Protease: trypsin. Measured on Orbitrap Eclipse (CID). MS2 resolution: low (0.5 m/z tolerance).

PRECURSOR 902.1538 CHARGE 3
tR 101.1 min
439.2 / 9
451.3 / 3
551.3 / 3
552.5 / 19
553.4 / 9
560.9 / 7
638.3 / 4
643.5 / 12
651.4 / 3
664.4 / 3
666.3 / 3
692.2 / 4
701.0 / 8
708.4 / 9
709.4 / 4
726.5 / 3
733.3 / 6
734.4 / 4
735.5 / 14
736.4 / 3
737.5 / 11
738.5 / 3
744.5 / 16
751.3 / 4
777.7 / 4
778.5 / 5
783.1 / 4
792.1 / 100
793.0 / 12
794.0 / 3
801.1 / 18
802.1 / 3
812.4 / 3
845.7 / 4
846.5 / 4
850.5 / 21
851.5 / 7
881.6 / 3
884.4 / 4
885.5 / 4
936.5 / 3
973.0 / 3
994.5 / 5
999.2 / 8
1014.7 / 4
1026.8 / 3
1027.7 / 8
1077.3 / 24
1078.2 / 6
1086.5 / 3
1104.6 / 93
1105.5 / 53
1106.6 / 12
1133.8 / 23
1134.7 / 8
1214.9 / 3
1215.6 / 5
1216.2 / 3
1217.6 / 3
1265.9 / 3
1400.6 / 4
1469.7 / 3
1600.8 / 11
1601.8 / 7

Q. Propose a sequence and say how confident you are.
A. (tmtpro)-GVYIIGSSGFDSIPADLGVIYTR (prob. 0.99)

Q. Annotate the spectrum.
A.
792.1,b13-H2O++
1104.6,y10
1105.5,y10 isotope
1077.3,b19++
1133.8,b20++
850.5,b5
801.1,b13++
744.5,b12++
735.5,b12-H2O++
643.5,b10++
1600.8,b13
737.5,b4
708.4,y6
439.2,y3
999.2,b17++
701.0,b11++
1027.7,b18++
1601.8,b13 isotope
851.5,b5 isotope
994.5,b7
1400.6,b11
709.4,y6 isotope
1469.7,b12-H2O
738.5,b4 isotope
1217.6,y11
812.4,y15++
651.4,y5
936.5,y8
1086.5,y10-H2O

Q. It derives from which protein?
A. Saccharopine dehydrogenase-like oxidoreductase (SCCPDH, Q8NBX0), residues 145 to 167.

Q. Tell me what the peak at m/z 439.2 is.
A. m/z 439.2 is assigned as y3, that is, the last 3 residues (YTR), charge 1+.

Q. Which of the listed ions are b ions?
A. b4, b5, b7, b10, b11, b12, b13, b17, b18, b19 and b20.